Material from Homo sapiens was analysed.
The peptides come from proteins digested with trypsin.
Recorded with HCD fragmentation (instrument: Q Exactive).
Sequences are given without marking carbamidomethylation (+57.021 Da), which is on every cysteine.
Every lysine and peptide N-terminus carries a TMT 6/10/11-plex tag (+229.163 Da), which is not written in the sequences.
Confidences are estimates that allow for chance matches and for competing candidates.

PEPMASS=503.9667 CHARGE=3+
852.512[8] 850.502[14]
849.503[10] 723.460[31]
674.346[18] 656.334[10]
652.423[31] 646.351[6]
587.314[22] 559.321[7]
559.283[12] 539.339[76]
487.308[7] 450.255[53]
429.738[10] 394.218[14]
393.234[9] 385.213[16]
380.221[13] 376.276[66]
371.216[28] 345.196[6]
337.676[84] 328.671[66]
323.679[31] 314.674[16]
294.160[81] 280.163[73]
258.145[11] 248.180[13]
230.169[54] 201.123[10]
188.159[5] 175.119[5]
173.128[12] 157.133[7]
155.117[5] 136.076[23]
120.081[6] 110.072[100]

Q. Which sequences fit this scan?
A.
1. YGHSLALYK, very high

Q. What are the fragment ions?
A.
376.276: y1
539.339: y2
652.423: y3
723.460: y4
393.234: b1
450.255: b2
587.314: b3
294.160: b3^2
674.346: b4
337.676: b4^2
394.218: b5^2
429.738: b6^2
656.334: b4-H2O
328.671: b4-H2O^2
385.213: b5-H2O^2
559.321: a3
646.351: a4
173.128: internal-SL-CO
201.123: internal-SL
110.072: Imm-H
136.076: Imm-Y
230.169: whole tag

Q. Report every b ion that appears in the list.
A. b1, b2, b3, b4, b5 and b6.

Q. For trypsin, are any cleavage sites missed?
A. Count: 0.